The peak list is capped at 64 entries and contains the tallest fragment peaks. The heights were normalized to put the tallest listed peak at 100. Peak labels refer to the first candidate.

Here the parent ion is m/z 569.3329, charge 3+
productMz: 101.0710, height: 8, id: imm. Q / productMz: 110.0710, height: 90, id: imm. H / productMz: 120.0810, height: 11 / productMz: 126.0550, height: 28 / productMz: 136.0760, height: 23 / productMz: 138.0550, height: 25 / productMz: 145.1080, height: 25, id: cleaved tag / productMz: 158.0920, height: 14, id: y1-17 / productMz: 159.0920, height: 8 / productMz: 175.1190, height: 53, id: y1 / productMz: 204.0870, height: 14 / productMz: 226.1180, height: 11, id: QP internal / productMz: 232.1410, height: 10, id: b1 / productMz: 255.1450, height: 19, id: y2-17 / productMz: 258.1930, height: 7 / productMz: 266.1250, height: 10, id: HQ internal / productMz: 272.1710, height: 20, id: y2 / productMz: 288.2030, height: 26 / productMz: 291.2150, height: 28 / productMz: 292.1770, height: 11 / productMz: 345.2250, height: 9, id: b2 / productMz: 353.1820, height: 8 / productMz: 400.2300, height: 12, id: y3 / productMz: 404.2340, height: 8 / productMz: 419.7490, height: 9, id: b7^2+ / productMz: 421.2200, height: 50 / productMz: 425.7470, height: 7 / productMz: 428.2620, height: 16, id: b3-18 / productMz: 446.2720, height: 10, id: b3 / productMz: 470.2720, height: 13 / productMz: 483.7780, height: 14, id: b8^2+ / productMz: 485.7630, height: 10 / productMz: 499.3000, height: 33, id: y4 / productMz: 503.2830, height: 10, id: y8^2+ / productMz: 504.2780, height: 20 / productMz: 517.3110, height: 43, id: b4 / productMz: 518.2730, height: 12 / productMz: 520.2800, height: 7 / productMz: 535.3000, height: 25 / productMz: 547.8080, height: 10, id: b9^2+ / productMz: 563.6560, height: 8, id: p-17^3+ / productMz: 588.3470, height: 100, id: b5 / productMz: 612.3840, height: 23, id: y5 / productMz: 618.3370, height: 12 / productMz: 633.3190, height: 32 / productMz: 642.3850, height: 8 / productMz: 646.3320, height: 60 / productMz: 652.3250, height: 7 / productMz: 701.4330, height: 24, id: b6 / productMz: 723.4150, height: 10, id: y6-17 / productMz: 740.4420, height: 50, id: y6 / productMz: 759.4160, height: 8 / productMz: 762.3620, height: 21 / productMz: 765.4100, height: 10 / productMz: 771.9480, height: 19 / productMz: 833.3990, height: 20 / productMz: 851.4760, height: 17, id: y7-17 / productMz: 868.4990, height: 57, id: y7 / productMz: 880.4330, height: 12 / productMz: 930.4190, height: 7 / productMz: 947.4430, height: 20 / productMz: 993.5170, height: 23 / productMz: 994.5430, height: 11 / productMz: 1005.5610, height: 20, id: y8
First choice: (+144.10)-SLTAAIHQQLVQPR
Estimated confidence: 99%
Formula: C72[13C]3H128N23[15N]O21
Monoisotopic mass: 1704.9757 Da
Mass error: +0.7 ppm
Share of listed intensity explained: 55%
Bond coverage: 13 of 13
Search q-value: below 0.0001
Source protein: Active breakpoint cluster region-related protein (Abr, A0A571BG95)
Residues: 160-173
Protein's organism: Mus musculus
Precursor neutral mass: 1704.977 Da
Order taken from the database: none

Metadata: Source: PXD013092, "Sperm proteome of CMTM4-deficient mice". organism=Mus musculus. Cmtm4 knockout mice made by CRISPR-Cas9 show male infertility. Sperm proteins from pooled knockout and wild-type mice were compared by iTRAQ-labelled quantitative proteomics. Recorded for this sample: material: sperm; itraq mix: Cmtm4 knockout and wild type. Protein digestion was performed with trypsin. Spectra from Q Exactive.